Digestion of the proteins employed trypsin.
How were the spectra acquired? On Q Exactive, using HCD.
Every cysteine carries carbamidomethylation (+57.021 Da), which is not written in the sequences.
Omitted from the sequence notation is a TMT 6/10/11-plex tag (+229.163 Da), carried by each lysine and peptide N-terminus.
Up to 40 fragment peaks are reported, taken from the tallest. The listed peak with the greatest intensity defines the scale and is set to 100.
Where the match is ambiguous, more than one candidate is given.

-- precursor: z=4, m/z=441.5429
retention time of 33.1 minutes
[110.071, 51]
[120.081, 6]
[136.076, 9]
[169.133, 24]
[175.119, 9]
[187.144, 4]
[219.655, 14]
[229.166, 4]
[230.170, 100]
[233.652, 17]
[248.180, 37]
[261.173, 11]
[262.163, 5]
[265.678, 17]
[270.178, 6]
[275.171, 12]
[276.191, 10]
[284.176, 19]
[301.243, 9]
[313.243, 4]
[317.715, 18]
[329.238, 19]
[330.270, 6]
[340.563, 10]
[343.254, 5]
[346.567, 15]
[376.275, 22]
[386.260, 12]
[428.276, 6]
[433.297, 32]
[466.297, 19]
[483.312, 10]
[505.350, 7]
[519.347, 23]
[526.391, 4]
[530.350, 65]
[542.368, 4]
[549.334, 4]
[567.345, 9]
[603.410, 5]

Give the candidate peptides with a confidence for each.
VHTLKPVPGK (0.99)

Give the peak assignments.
[(110.07, "imm. H"), (230.17, "whole tag"), (233.65, "b2++"), (265.68, "y3++"), (275.17, "b3-H2O++"), (284.18, "b3++"), (301.24, "a1+"), (329.24, "b1+"), (346.57, "b5+++"), (376.28, "y1+"), (433.30, "y2+"), (466.30, "b2+"), (519.35, "b5++"), (530.35, "y3+"), (542.37, "y6++"), (549.33, "b3-H2O+"), (567.35, "b3+")]

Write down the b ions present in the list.
b1, b2, b3 and b5.